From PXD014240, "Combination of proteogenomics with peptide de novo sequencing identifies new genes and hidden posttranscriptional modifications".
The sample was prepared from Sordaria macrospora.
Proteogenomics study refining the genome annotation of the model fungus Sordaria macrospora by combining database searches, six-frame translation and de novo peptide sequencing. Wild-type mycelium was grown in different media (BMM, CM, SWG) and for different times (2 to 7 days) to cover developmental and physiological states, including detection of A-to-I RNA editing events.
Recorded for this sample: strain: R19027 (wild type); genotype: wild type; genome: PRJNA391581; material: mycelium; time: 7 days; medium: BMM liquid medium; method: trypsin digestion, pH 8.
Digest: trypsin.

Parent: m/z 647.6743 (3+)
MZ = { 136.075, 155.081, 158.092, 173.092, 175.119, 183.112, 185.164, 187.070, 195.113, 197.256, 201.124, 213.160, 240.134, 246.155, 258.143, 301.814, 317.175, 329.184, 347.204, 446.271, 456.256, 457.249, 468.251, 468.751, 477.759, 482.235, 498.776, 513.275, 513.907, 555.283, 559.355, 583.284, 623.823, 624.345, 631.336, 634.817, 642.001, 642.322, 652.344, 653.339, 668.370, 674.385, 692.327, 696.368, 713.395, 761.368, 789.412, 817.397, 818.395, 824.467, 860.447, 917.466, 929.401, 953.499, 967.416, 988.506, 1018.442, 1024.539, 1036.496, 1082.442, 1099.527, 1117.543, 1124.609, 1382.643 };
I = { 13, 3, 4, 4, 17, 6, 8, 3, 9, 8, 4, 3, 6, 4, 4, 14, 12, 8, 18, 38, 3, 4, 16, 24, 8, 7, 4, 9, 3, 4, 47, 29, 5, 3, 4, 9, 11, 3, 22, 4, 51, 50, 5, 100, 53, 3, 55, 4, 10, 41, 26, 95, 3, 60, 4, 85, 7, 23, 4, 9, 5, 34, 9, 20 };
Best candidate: (pyro)-QVRDTIKEAGADDIVTAR
P(correct): 0.99
Mods: cyclisation to pyroglutamate on the N-terminus | Precursor mass error: +2.4 ppm | Explained intensity: 76% | Cleavages seen: 14 of 17 | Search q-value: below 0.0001 | Protein match: Peptide hydrolase (SMACR_01126, A0A8S8ZU21) | Location: 147-164 | Taxon: Sordaria macrospora | Residues whose order the peaks leave open: Q1-D4
Assignments: 175.119 y1, 246.155 y2, 347.204 y3, 446.271 y4, 559.355 y5, 674.385 y6, 789.412 y7, 860.447 y8, 917.466 y9, 988.506 y10, 1117.543 y11, 482.235 b4, 583.284 b5, 696.368 b6, 824.467 b7, 953.499 b8, 1024.539 b9, 1382.643 b13, 158.092 y1-NH3, 329.184 y6-NH3²⁺, 1099.527 y11-H2O, 468.251 b8-H2O²⁺, 183.112 a2, 668.370 a6, 642.001 precursor-NH3³⁺, 155.081 int. TA-H2O, 173.092 int. TA, 185.164 int. IV-CO, 187.070 int. AD, 201.124 int. VT, 213.160 int. IV, 240.134 int. KE-H2O, 258.143 int. KE